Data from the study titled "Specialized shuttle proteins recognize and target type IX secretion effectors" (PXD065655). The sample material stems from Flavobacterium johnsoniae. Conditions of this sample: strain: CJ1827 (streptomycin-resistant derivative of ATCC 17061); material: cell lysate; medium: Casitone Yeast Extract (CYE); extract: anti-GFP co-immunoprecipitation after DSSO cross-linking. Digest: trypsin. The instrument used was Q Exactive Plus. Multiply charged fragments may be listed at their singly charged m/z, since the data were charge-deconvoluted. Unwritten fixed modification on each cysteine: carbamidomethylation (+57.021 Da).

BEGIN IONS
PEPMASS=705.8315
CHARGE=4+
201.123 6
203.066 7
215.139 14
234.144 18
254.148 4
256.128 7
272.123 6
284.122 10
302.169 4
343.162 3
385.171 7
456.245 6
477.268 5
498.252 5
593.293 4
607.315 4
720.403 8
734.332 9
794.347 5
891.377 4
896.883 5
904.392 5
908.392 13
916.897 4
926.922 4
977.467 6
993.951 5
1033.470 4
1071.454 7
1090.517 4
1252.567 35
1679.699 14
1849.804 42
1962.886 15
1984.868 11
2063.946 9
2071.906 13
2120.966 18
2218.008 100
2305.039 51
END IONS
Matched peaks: {"234.144": "y2", "477.268": "y4", "794.347": "y7", "908.392": "y8", "1071.454": "y9", "1679.699": "y14", "1849.804": "y16", "1962.886": "y17", "2063.946": "y18", "2120.966": "y19", "2218.008": "y20", "2305.039": "y21", "203.066": "b2", "916.897": "y16-NH3²⁺", "284.122": "b3-H2O", "385.171": "b4-H2O", "498.252": "b5-H2O", "201.123": "int. VT", "215.139": "int. TL", "256.128": "int. PGT", "302.169": "int. TLS", "343.162": "int. SPGT"}
Matches:
1. N(deam)SVTLSPGTLGLSDKDYYNSDDKDSK | 95%
Mods: deamidation on N1; Chemical formula: C119H186N30O49; Monoisotopic mass: 2819.2985 Da; Mass error: -0.6 ppm; Bond coverage: 13 of 25; Protein match: Endothelin-converting enzyme/putative endopeptidase (SAMN05444388_108136, A0A1M5RHI3); Protein's organism: Flavobacterium johnsoniae; Observed mass: 2819.297 Da; Order not fixed by the main ion series: N1-S2, V3-L5, G11-L12, S13-Y17, S20-D22, K23-D24, S25-K26